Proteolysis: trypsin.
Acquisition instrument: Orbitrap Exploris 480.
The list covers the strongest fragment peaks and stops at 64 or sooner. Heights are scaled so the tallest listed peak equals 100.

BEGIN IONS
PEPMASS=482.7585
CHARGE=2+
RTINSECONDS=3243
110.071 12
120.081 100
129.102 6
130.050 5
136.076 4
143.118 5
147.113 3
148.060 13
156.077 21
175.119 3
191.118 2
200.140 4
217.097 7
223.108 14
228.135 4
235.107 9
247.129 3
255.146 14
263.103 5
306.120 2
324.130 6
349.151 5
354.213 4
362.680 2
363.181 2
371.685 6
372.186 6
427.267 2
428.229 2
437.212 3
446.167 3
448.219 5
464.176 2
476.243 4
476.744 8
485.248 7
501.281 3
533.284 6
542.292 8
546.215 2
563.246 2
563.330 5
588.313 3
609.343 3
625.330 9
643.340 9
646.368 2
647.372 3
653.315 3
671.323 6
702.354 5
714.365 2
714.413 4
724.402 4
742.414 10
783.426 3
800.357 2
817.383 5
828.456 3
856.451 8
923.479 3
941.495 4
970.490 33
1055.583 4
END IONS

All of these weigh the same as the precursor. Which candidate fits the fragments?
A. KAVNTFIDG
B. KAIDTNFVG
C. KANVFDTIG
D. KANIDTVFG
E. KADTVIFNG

Which one? D, KANIDTVFG. Series b and y, matched ions: 1 for A, 2 for B, 1 for C, 6 for D and 1 for E.

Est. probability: 98%
Peak annotations: 223.108 y2, 200.140 b2, 427.267 b4, 542.292 b5, 643.340 b6, 742.414 b7, 625.330 b6-H2O, 724.402 b7-H2O, 714.413 a7, 120.081 imm F